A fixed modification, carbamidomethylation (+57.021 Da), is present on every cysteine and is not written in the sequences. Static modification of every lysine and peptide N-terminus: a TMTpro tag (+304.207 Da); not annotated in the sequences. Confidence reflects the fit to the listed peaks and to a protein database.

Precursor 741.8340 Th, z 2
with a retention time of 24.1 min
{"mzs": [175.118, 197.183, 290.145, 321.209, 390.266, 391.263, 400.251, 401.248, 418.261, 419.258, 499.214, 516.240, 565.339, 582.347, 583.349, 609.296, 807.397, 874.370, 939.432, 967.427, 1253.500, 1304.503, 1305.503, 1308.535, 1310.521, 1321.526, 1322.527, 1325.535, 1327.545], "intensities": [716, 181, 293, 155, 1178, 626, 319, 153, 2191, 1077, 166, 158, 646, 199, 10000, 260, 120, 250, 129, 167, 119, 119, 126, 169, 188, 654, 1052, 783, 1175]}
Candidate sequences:
1) GSCPTCPEDR, probability 90%
Mods: only the fixed ones; Molecular formula: C52[13C]7H96N16[15N]2O22S2; Monoisotopic mass: 1481.6564 Da; Precursor mass error: -2.0 ppm; Share of listed intensity explained: 10%; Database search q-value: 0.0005; Organism: Homo sapiens
Labelled peaks: 175.118 [y1] | 290.145 [y2] | 499.214 [y4-NH3] | 516.240 [y4] | 609.296 [b3] | 807.397 [b5] | 874.370 [y7] | 939.432 [a6] | 967.427 [b6]

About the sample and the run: The sample was obtained from Homo sapiens. Proteolysis was carried out with trypsin. Instrument and fragmentation method: Orbitrap Exploris 480, HCD.